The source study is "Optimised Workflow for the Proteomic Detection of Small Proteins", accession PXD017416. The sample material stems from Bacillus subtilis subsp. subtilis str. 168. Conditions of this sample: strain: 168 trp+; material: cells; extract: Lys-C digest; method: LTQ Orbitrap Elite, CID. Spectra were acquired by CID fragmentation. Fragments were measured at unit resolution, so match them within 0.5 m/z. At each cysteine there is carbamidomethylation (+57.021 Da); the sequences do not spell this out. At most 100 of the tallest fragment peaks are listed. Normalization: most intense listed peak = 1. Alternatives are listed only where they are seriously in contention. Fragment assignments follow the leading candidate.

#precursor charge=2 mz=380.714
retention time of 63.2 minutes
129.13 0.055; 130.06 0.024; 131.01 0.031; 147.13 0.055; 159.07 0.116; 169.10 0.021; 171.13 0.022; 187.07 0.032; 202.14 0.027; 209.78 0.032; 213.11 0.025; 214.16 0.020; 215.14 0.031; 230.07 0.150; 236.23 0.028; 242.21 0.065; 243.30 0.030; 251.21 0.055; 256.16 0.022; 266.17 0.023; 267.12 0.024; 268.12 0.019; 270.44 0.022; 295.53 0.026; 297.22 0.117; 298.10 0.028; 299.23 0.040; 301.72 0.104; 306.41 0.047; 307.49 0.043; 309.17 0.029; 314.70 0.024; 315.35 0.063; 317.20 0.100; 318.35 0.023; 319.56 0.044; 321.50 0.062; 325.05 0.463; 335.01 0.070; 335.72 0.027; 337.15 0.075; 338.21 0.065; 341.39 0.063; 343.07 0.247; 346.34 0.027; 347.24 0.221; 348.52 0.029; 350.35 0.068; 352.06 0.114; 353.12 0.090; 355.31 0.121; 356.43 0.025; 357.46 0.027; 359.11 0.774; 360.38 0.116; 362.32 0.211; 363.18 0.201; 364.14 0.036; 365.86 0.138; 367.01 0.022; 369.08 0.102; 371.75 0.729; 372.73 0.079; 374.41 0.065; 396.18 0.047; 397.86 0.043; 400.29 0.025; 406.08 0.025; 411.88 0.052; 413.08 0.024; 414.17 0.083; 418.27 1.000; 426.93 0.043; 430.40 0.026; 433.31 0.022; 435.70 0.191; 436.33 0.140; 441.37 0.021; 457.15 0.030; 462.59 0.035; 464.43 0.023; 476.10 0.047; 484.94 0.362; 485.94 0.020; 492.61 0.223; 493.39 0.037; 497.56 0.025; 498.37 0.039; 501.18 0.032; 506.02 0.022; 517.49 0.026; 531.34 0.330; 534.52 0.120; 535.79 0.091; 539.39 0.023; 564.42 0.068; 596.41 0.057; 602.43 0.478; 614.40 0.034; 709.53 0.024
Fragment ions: 147.13 = y1, 347.24 = y3, 418.27 = y4, 531.34 = y5, 602.43 = y6, 301.72 = y6++, 159.07 = b1, 230.07 = b2, 343.07 = b3, 414.17 = b4, 501.18 = b5, 614.40 = b6, 129.13 = y1-H2O, 242.21 = y2-H2O, 400.29 = y4-H2O, 325.05 = b3-H2O, 396.18 = b4-H2O, 131.01 = a1, 202.14 = a2, 371.75 = parent-H2O++
Top hit: (+43.01)-DALASIK (more likely than not, 80%) or none of these (less likely, 20%)
Measured neutral mass: 759.413 Da